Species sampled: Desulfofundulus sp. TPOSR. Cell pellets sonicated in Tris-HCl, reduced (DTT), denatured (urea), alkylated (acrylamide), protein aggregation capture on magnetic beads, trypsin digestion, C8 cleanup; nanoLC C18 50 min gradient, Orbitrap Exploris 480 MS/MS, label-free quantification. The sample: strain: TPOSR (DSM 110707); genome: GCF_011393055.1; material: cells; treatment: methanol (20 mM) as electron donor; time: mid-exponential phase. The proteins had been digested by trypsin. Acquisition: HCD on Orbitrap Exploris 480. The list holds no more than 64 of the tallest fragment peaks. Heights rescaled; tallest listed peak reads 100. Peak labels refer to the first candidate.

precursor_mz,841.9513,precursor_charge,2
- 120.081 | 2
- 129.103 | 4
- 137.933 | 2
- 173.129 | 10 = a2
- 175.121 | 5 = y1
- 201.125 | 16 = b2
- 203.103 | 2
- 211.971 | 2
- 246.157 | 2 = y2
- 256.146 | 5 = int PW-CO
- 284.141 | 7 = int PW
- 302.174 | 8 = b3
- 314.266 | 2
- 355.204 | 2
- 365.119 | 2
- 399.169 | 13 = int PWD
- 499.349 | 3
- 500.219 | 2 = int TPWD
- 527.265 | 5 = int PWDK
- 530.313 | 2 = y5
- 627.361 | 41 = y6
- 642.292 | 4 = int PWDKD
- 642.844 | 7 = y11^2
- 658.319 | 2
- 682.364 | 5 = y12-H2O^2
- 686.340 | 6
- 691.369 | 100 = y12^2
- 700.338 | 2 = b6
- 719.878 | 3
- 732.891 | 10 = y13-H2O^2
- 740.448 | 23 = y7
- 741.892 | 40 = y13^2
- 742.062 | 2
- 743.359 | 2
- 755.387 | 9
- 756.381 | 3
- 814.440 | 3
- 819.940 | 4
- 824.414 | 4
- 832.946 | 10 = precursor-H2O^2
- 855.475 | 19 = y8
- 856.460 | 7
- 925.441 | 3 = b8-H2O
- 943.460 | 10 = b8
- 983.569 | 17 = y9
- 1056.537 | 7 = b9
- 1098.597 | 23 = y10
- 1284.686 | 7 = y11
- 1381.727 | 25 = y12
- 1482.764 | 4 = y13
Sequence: SITPWDKDIPGQVAR
Confidence: 99%
Molecular formula: C75H119N21O23 | Calculated mass: 1681.8788 Da | Mass error: +5.5 ppm | Matched intensity: 87% | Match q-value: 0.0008 | Residues the ladder does not order: S1-I2, G11-V13